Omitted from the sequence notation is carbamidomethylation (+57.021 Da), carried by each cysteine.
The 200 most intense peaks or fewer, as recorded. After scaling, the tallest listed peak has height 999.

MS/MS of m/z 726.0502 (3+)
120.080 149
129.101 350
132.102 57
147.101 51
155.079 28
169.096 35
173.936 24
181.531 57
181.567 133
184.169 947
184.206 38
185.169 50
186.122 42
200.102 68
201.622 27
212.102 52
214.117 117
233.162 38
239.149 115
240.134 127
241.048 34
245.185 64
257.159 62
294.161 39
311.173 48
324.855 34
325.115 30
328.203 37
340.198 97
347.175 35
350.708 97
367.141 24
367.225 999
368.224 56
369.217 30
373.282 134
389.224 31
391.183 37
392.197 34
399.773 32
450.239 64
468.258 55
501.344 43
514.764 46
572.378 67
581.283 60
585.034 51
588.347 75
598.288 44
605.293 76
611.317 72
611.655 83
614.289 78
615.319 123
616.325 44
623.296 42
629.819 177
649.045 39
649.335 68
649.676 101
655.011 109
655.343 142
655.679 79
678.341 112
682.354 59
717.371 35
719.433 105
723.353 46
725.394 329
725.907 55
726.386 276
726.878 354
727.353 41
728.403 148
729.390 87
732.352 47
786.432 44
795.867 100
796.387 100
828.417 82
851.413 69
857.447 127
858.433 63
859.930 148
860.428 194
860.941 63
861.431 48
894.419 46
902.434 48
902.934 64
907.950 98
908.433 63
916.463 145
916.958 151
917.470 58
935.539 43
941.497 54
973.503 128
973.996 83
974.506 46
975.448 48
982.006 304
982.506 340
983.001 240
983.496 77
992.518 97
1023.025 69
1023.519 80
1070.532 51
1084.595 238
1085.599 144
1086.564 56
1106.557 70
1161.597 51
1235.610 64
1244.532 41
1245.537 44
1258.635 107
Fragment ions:
y1 +L: 132.102
y2 +L: 245.185
y3 +K: 373.282
y4 +Q: 501.344
y5 +A: 572.378
y6 +F: 719.433
y8²⁺ +SE: 468.258
y11 +ENG: 1235.610
y18²⁺: 982.006
y18³⁺: 655.011
b3 +GGV: 214.117
b4 +P: 311.173
b18²⁺: 902.434
b20²⁺ +KL: 1023.025
y18-NH3²⁺: 973.503
a3: 186.122
Imm-F: 120.080
y18³⁺+i: 655.343
y18³⁺+2i: 655.679
b18²⁺+i: 902.934
y18-NH3²⁺+i: 973.996
y18-NH3²⁺+2i: 974.506
y18²⁺+i: 982.506
y18²⁺+2i: 983.001
y18²⁺+3i: 983.496
b20²⁺+i: 1023.519
Assignment: GGVPGGKQFIENGSEFAQKLL
Probability correct: 99%
Other candidates: none found
Modifications: none
Mass error: -1.7 ppm
Explained intensity: 23%
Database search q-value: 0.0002
Source protein: Extracellular glycoprotein lacritin (LACRT, Q9GZZ8)
Protein positions: 108-128
Taxon: Homo sapiens
Precursor neutral mass: 2175.129 Da
Order not shown by the fragments: G1-V3, G5-I10, E11-G13, S14-E15

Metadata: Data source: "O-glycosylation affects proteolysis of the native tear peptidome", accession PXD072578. Sample from Homo sapiens. Sample details: material: tear fluid; extract: endogenous peptides (10 kDa filtrate). Digestion: none; peptides measured without protease treatment. The measurements used Orbitrap Eclipse as the mass spectrometer and HCD for fragmentation.